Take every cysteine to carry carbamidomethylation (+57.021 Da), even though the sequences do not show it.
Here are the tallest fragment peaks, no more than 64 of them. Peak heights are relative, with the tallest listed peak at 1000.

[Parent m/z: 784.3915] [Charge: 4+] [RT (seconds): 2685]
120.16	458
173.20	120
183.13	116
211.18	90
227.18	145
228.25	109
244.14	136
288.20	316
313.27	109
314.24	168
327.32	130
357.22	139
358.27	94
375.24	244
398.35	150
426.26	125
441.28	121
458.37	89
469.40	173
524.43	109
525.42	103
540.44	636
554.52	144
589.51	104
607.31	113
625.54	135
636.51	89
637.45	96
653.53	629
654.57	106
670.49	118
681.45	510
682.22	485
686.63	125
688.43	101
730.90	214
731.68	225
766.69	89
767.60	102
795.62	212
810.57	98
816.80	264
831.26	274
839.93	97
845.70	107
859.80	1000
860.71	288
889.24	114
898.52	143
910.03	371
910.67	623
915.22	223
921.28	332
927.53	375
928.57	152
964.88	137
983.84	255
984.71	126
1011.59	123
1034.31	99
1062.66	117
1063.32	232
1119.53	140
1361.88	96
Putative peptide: DGDSPESPILGTFTGAEVPSHLTSNSHILR
Estimated probability: 0.99
Mods: none
Molecular formula: C135H212N38O48
Theoretical neutral mass: 3133.5316 Da
Mass error: +1.7 ppm
Share of listed intensity explained: 49%
Bonds covered: 16 of 29
Measured neutral mass: 3133.537 Da
Stretches of unproven order: D1-G2, D3-S4, P5-E6, P8-I9, E17-V18, P19-S20, H21-L22, T23-N25, S26-R30
Assignments:
625.54 → y5+
313.27 → y5++
927.53 → y8+
589.51 → y10++
1361.88 → y12+
681.45 → y12++
795.62 → y14++
831.26 → y15++
554.52 → y15+++
859.80 → y16++
910.03 → y17++
983.84 → y18++
1034.31 → y19++
1062.66 → y20++
1119.53 → y21++
816.80 → y23+++
845.70 → y24+++
921.28 → y26+++
173.20 → b2+
375.24 → b4+
688.43 → b7+
898.52 → b9+
1011.59 → b10+
357.22 → b4-H2O+
288.20 → y2+ or b3+
607.31 → y17+++ or y5-H2O+
120.16 → imm. F
928.57 → y8+ 13C

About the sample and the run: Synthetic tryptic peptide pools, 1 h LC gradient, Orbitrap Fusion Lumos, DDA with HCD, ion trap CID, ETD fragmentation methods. Experimental condition: run type: standard; material: synthetic tryptic peptide pool. Ions fragmented via HCD. Fragments were measured at unit resolution, so match them within 0.5 m/z. No biological sample was used; the peptides were synthesised.